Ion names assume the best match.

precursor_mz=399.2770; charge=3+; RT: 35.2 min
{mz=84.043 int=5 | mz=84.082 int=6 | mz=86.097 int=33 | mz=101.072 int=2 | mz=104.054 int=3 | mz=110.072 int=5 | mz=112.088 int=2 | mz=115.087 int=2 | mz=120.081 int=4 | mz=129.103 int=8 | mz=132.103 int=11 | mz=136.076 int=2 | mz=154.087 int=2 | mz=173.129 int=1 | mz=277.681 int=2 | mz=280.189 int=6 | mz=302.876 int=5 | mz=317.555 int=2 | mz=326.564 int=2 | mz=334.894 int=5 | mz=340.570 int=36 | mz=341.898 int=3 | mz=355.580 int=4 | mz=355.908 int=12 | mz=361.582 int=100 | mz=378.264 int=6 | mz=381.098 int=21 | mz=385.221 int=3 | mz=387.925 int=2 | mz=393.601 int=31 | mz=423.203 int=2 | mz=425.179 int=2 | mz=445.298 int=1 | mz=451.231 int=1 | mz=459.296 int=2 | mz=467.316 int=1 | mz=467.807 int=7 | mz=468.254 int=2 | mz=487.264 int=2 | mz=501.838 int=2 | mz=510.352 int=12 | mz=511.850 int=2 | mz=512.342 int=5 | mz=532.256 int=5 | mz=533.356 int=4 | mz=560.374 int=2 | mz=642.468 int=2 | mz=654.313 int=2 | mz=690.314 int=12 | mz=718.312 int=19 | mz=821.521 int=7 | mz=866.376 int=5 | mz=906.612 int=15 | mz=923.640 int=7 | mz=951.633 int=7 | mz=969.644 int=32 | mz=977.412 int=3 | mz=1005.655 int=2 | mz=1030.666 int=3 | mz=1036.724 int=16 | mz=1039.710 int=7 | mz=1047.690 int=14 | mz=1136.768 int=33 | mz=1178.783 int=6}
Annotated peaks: y1 +L = 132.103, y5 = 642.468, y8 +QIR = 1039.710, b4(2+) = 277.681, b7 +KRL = 951.633, y8-NH3(2+) = 511.850, b6-NH3 = 821.521, b7-H2O(2+) = 467.316, b7-NH3(2+) = 467.807, b8-NH3 = 1047.690, a7 = 923.640, precursor-NH3(3+) = 393.601, imm Q-NH3 = 84.043, imm K-NH3 = 84.082, imm L/I = 86.097, imm Q = 101.072, imm R-NH3 = 112.088
Sequence: RQIRKRLIL
How sure: 95%
Modifications: none
Chemical formula: C53H102N20O11
Matched intensity: 26%
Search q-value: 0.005
Source protein: F-box only protein 32 (FBXO32, Q969P5)
Protein positions: 277-285
Organism: Homo sapiens
Neutral mass: 1194.809 Da

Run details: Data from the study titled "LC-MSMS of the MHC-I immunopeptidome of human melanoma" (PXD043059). Organism of origin: Homo sapiens. Sample details: extract: MHC class I immunoprecipitated peptides. Measurement was carried out with no protease digestion. MS instrument: orbitrap.